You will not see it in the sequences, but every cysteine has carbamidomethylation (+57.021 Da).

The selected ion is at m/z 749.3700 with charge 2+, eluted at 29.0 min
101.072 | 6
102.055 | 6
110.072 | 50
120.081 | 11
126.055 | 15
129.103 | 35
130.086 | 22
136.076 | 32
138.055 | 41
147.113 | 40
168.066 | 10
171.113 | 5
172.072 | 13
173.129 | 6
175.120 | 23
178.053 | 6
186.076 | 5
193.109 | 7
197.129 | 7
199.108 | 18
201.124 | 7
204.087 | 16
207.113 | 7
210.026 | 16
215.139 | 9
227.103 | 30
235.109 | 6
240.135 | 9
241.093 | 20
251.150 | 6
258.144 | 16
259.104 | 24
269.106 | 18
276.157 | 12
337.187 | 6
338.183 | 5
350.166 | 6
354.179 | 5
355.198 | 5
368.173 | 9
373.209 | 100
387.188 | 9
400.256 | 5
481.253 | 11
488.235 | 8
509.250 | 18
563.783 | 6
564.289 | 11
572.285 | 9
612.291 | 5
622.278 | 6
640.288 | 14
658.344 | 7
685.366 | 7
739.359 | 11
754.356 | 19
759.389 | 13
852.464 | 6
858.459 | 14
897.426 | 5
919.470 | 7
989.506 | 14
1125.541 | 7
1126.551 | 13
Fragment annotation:
102.055 immonium E
110.072 immonium H
129.103 y1-H2O
130.086 y1-NH3
147.113 y1
171.113 int. GL
172.072 b2
173.129 int. SI-CO
199.108 int. PE-CO
201.124 int. SI
227.103 int. PE
241.093 b3-H2O
251.150 int. IH
258.144 y2-H2O
259.104 b3
269.106 int. HM
276.157 y2
338.183 int. SIH
354.179 b4-H2O
355.198 y3-H2O
368.173 int. HMV
373.209 y3
387.188 int. TGLD
481.253 a5
488.235 y4
509.250 b5
563.783 y10++
612.291 a6
622.278 b6-H2O
640.288 b6
658.344 y6
739.359 b7
759.389 y7
858.459 y8
897.426 b9
989.506 y9
1125.541 b11
1126.551 y10
Top hit: GNSIHMVTGLDPEK
Est. probability: 0.99
Calculated monoisotopic mass: 1496.7293 Da
Share of listed intensity explained: 67%
Backbone bonds with an ion: 12 of 13
Measured neutral mass: 1496.725 Da
Order not shown by the fragments: G1-N2

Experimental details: This one is from Homo sapiens. The sample: material: ejaculated spermatozoa. The proteins were cleaved with trypsin. The data were collected using HCD fragmentation.